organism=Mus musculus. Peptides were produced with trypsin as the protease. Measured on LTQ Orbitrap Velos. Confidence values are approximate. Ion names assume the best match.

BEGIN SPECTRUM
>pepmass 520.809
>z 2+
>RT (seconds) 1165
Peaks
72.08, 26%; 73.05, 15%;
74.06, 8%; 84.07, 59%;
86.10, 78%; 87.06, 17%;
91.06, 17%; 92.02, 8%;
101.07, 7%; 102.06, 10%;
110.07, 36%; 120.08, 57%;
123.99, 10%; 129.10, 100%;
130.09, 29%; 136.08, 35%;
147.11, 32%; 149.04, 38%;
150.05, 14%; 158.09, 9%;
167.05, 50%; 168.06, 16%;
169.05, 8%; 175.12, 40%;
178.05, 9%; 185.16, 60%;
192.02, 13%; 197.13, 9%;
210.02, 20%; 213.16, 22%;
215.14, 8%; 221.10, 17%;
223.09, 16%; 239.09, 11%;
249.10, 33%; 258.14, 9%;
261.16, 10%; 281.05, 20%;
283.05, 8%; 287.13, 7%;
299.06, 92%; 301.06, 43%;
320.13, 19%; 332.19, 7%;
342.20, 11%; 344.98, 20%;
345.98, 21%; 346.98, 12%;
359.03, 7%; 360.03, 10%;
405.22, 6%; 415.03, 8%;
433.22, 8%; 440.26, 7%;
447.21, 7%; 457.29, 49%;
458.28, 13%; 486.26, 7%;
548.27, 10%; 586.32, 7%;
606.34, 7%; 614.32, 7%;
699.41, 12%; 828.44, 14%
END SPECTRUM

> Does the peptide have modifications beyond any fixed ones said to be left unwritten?
No.

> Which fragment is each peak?
72.08	imm. V
86.10	imm. L/I
102.06	imm. E
158.09	y1-NH3
175.12	y1
185.16	a2
213.16	b2
440.26	y4-NH3
457.29	y4
586.32	y5
699.41	y6
828.44	y7

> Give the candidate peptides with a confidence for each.
LVEIEPGKR [99%]
Likely interfering peptide: KTGQAAGFSYTDANK/3 at m/z 520.25, with y1 147.11, y2 261.16, y3 332.19, b5 486.26, y5 548.27, b7 614.32